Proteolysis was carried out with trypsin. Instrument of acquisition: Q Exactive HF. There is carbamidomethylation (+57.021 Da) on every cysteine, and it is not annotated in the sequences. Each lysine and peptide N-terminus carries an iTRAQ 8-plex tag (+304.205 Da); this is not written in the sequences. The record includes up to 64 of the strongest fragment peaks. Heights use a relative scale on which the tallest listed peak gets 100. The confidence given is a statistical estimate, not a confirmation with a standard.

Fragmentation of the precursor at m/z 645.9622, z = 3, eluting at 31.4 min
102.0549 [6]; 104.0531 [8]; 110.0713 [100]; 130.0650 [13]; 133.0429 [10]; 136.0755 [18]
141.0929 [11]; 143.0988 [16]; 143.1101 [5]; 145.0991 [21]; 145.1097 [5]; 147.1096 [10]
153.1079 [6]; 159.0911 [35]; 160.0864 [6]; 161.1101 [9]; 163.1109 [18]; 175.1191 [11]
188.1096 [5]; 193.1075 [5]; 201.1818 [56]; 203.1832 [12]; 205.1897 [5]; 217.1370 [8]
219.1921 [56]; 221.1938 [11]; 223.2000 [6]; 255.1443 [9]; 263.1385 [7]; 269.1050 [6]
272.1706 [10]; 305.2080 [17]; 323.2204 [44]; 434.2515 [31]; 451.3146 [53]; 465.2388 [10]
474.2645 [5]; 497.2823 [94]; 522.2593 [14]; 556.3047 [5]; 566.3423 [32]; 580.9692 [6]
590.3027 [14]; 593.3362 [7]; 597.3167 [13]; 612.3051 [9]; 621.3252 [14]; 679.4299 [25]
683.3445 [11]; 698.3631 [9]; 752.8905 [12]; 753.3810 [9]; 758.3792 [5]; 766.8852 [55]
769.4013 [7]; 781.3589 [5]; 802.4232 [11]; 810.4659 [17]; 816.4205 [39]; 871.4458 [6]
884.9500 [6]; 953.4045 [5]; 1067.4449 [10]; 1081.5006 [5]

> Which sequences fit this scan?
CGVCGDNWADPQPR (99%)

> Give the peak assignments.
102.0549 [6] n/a; 104.0531 [8] n/a; 110.0713 [100] n/a; 130.0650 [13] n/a; 133.0429 [10] imm. C(cam); 136.0755 [18] n/a
141.0929 [11] n/a; 143.0988 [16] n/a; 143.1101 [5] n/a; 145.0991 [21] n/a; 145.1097 [5] n/a; 147.1096 [10] n/a
153.1079 [6] n/a; 159.0911 [35] imm. W; 160.0864 [6] n/a; 161.1101 [9] n/a; 163.1109 [18] n/a; 175.1191 [11] y1+
188.1096 [5] n/a; 193.1075 [5] n/a; 201.1818 [56] n/a; 203.1832 [12] n/a; 205.1897 [5] n/a; 217.1370 [8] n/a
219.1921 [56] n/a; 221.1938 [11] n/a; 223.2000 [6] n/a; 255.1443 [9] y2-NH3+; 263.1385 [7] n/a; 269.1050 [6] n/a
272.1706 [10] y2+; 305.2080 [17] intact tag; 323.2204 [44] n/a; 434.2515 [31] n/a; 451.3146 [53] n/a; 465.2388 [10] b1+
474.2645 [5] n/a; 497.2823 [94] y4+; 522.2593 [14] b2+; 556.3047 [5] n/a; 566.3423 [32] n/a; 580.9692 [6] n/a
590.3027 [14] n/a; 593.3362 [7] a3+; 597.3167 [13] n/a; 612.3051 [9] y5+; 621.3252 [14] b3+; 679.4299 [25] n/a
683.3445 [11] y6+; 698.3631 [9] n/a; 752.8905 [12] n/a; 753.3810 [9] n/a; 758.3792 [5] n/a; 766.8852 [55] n/a
769.4013 [7] n/a; 781.3589 [5] b4+; 802.4232 [11] n/a; 810.4659 [17] n/a; 816.4205 [39] n/a; 871.4458 [6] n/a
884.9500 [6] n/a; 953.4045 [5] b6+; 1067.4449 [10] b7+; 1081.5006 [5] n/a

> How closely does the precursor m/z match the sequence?
The calculated value is m/z 645.9629, and the resulting error is -1.2 ppm.

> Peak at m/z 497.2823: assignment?
That's y4+ at m/z 497.2823, in other words the last 4 residues (PQPR), charge 1+.

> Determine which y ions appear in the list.
y1, y2, y4, y5 and y6.